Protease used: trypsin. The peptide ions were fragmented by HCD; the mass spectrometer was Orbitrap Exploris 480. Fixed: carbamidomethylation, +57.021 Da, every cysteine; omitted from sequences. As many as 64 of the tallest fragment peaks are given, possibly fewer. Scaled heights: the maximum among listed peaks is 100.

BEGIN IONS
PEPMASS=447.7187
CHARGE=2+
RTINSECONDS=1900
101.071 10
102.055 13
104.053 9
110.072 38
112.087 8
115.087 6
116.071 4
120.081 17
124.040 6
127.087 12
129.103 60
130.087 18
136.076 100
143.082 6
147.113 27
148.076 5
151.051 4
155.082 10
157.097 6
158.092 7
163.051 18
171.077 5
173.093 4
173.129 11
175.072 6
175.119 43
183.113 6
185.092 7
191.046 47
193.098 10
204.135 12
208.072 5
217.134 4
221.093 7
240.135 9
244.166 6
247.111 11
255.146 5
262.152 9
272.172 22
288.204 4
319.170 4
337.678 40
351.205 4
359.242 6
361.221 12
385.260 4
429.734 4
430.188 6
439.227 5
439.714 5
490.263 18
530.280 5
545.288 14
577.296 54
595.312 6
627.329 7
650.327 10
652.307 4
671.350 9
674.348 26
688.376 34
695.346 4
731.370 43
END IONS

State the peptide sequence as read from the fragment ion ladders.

The neutral mass is 893.423 Da for the 2+ precursor at m/z 447.7187.

y series, reading in from the C-terminus, initial value water plus a proton (19.018):
y1 175.119: +156.101 = R
y2 262.152: +87.033 = S
y3 361.221: +99.069 = V
y4 490.263: +129.042 = E
y5 577.296: +87.033 = S
y6 674.348: +97.052 = P
y7 731.370: +57.022 = G
End of the y ladder to MH+: 163.06 = Y

The matching sequence is YGPSEVSR, which has a calculated mass of 893.424 Da.

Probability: 99%
What each peak is:
- 102.055: immonium E
- 112.087: immonium R-NH3
- 136.076: immonium Y
- 158.092: y1-NH3
- 175.119: y1
- 193.098: a2
- 221.093: b2
- 262.152: y2
- 337.678: y6 2+
- 361.221: y3
- 490.263: y4
- 577.296: y5
- 674.348: y6
- 731.370: y7